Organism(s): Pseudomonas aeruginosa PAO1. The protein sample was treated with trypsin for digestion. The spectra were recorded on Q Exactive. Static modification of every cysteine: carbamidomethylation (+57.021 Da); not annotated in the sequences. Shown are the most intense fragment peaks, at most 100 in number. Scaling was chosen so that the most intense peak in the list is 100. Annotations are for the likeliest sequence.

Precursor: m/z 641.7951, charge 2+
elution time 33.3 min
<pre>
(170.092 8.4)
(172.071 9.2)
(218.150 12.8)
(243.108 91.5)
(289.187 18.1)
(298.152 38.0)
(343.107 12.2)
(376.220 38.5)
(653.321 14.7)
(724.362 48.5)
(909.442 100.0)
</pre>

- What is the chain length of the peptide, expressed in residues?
  13 residues in total.

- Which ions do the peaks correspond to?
  218.150	y_2
289.187	y_3
376.220	y_4
653.321	y_6
724.362	y_7
909.442	y_9
243.108	b_3
172.071	int GN

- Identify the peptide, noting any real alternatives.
  * AGNMGQANYSAAK [secure, 99%]